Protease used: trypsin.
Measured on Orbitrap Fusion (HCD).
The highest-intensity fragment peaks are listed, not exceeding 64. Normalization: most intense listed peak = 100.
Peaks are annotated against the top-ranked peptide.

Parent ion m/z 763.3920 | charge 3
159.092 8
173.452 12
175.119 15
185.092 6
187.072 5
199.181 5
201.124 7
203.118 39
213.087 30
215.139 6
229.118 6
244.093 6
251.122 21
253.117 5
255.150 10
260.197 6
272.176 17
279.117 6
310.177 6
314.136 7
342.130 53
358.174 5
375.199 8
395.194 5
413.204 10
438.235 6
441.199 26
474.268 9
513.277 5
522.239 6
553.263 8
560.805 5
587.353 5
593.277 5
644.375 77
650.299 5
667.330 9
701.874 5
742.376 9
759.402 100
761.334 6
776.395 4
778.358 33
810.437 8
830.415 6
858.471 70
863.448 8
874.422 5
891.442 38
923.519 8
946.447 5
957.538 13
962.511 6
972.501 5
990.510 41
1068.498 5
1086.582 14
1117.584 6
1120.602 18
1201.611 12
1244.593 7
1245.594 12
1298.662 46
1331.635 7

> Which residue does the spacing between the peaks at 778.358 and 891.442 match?
Gap 113.084: leucine or isoleucine (L/I), residue mass 113.084.

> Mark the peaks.
- y1, 175.12
- int(PD-CO), 185.09
- int(DA), 187.07
- int(EV-CO), 201.12
- int(PD), 213.09
- int(EV), 229.12
- int(DAG), 244.09
- int(FM-CO), 251.12
- int(FM), 279.12
- int(PDE), 342.13
- y3-NH3, 358.17
- y3, 375.20
- int(VPDE), 441.20
- y4, 474.27
- b4, 522.24
- y5, 587.35
- b5, 593.28
- y6, 644.38
- b6, 650.30
- y7-NH3, 742.38
- y7, 759.40
- b7-NH3, 761.33
- b7, 778.36
- y8, 858.47
- a8, 863.45
- b8-NH3, 874.42
- b8, 891.44
- y9, 957.54
- a9, 962.51
- b9-H2O, 972.50
- b9, 990.51
- y10, 1086.58
- y11, 1201.61
- y12, 1298.66
- b12, 1331.64

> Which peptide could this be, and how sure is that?
KFMDAGQLVPDEVVN(deam)GLVAER [confident]

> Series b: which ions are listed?
b4, b5, b6, b7, b8, b9 and b12.